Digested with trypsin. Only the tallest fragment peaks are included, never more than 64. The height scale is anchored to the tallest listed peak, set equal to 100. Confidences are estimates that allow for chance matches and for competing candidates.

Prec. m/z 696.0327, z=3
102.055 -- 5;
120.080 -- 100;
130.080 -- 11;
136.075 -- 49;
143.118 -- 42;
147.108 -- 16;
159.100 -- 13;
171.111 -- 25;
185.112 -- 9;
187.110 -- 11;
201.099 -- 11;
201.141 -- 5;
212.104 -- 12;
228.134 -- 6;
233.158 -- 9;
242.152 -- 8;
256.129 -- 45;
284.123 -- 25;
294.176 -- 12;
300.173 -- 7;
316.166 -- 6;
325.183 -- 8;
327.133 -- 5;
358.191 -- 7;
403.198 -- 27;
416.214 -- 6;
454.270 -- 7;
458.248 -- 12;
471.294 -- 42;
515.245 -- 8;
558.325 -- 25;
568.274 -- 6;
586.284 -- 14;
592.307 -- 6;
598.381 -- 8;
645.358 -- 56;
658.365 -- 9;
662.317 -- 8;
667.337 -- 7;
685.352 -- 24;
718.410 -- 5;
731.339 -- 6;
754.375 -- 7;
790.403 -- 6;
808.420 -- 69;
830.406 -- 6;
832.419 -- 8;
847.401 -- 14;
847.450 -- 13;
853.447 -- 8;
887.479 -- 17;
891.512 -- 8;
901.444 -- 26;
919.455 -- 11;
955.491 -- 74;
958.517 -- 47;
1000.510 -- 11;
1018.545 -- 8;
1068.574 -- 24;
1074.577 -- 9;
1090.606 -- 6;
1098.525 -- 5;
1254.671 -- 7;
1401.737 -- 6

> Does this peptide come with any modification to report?
No modification to report.

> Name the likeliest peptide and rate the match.
  AVAESQVFSVLFYSSPNLK (confidence 99%)

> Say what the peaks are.
471.294,y4
558.325,y5
645.358,y6
808.420,y7
955.491,y8
1068.574,y9
1254.671,y11
1401.737,y12
171.111,b2
242.152,b3
586.284,b6
685.352,b7
832.419,b8
919.455,b9
454.270,y4-NH3
790.403,y7-H2O
568.274,b6-H2O
667.337,b7-H2O
901.444,b9-H2O
1000.510,b10-H2O
143.118,a2
212.104,internal PN
228.134,internal QV
102.055,immonium E
120.080,immonium F
136.075,immonium Y